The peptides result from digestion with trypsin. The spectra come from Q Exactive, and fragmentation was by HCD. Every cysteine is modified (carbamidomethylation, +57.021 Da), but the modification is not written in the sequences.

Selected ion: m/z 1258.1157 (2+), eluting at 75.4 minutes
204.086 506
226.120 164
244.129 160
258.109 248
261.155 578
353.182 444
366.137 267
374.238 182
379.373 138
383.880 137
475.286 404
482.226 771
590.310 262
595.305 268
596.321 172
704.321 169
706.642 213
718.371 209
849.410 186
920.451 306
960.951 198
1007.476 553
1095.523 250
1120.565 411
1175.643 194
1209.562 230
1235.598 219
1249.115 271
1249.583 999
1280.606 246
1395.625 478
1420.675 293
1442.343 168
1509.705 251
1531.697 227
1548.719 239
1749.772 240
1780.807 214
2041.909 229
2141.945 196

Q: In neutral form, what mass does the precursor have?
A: 2514.217 Da [(m/z − 1.00728) × 2].

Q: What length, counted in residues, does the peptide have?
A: Residue count: 22.

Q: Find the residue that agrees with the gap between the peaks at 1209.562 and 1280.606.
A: Difference 71.044, in line with alanine (A) (residue mass 71.037).

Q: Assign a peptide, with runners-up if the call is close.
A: {"[-17.0265]-QLQELEDKQNADISAMQDTINK": "confident"}

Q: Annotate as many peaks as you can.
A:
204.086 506 none
226.120 164 none
244.129 160 y(2)-NH3
258.109 248 QE internal
261.155 578 y(2)
353.182 444 b(3)
366.137 267 none
374.238 182 y(3)
379.373 138 none
383.880 137 none
475.286 404 y(4)
482.226 771 b(4)
590.310 262 y(5)
595.305 268 b(5)
596.321 172 none
704.321 169 none
706.642 213 none
718.371 209 y(6)
849.410 186 y(7)
920.451 306 y(8)
960.951 198 y(17)++
1007.476 553 y(9)
1095.523 250 b(9)
1120.565 411 y(10)
1175.643 194 none
1209.562 230 b(10)
1235.598 219 y(11)
1249.115 271 precursor-H2O++
1249.583 999 precursor-NH3++
1280.606 246 b(11)
1395.625 478 b(12)
1420.675 293 y(13)
1442.343 168 none
1509.705 251 none
1531.697 227 y(14)-NH3
1548.719 239 y(14)
1749.772 240 none
1780.807 214 b(16)-NH3
2041.909 229 none
2141.945 196 b(19)

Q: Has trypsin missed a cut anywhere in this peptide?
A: 1 missed: after K8.

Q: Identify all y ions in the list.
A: y2, y3, y4, y5, y6, y7, y8, y9, y10, y11, y13, y14 and y17.

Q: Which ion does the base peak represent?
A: The ion precursor-NH3++ accounts for m/z 1249.583: the whole peptide after loss of ammonia.

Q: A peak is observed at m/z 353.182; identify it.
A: The identity of the m/z 353.182 peak is b(3): the first 3 residues (QLQ), charge 1+.